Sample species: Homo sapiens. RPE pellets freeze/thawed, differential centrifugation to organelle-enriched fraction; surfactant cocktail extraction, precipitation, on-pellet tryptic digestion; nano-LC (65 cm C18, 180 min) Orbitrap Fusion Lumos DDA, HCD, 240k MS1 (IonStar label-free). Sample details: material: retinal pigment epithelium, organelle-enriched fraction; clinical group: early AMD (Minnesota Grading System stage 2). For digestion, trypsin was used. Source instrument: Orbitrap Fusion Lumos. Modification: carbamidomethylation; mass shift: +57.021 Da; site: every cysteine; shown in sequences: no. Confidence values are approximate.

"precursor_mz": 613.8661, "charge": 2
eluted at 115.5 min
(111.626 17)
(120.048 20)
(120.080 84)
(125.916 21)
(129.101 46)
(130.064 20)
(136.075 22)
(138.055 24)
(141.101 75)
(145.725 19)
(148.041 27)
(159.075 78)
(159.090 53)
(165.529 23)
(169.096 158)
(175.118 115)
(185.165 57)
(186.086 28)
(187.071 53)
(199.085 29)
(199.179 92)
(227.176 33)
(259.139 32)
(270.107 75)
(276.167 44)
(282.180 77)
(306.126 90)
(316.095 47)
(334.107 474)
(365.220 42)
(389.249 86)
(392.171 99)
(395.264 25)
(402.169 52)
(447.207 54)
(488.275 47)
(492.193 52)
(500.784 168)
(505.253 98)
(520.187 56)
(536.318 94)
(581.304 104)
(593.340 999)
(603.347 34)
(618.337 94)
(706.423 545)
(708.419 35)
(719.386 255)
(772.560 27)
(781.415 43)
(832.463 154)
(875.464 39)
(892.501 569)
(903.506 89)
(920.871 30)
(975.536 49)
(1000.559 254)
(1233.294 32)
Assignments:
- 175.12: y1
- 392.17: y3
- 505.25: y4
- 618.34: y5
- 719.39: y6
- 832.46: y7
- 903.51: y8
- 1000.56: y9
- 500.78: y9++
- 227.18: b2
- 395.26: b4
- 199.18: a2
- 282.18: int LPA
First choice: LLPAITILGCR (prob. 99%)
Formula: C55H99N15O14S; Calculated mass: 1225.7217 Da; Explained intensity: 25%; Cleavages seen: 8 of 10; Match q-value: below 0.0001; From protein: Mannose-1-phosphate guanylyltransferase regulatory subunit alpha (GMPPA, Q96IJ6); Residues: 380-390; Measured neutral mass: 1225.718 Da; Order taken from the database: G9-C10